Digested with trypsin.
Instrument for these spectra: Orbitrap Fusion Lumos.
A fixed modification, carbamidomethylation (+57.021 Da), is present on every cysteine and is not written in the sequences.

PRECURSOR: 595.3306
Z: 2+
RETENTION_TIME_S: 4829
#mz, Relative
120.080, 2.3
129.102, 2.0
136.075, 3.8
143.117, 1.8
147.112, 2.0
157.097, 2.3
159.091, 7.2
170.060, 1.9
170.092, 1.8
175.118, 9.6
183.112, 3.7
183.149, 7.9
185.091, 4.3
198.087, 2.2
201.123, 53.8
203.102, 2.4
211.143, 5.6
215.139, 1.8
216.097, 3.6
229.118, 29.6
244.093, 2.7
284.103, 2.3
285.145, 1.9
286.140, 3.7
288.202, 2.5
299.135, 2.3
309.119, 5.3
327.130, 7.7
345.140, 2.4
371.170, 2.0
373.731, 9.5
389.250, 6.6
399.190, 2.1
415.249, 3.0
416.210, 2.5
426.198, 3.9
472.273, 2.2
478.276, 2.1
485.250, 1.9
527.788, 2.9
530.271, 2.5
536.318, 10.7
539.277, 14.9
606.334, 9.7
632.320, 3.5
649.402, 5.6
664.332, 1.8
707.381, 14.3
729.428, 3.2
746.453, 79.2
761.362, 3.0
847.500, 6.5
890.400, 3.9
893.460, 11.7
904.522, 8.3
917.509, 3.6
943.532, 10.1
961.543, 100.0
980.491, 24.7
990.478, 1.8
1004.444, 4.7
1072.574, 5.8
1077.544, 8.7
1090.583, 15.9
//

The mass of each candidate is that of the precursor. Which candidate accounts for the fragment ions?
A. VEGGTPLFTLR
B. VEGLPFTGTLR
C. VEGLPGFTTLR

Answer: A (VEGGTPLFTLR). Ion matches (b and y): 13 for A, 8 for B and 8 for C.

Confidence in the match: 99%
Fragment ions: 120.080: F immonium, 175.118: y1, 198.087: int. GGT-H2O, 201.123: a2, 215.139: int. TL, 216.097: int. GGT, 229.118: b2, 244.093: int. EGG, 286.140: b3, 288.202: y2, 345.140: int. EGGT, 373.731: y6++, 389.250: y3, 415.249: y7-H2O++, 426.198: b5-H2O, 472.273: y9-H2O++, 536.318: y4, 649.402: y5, 729.428: y6-NH3, 746.453: y6, 847.500: y7, 904.522: y8, 943.532: y9-H2O, 961.543: y9, 1072.574: y10-H2O, 1090.583: y10
Probable second peptide in the scan: IPSWTGAGFVR (2+), giving 211.143: b2, 478.276: y4, 606.334: y6, 707.381: y7, 893.460: y8, 980.491: y9, 1077.544: y10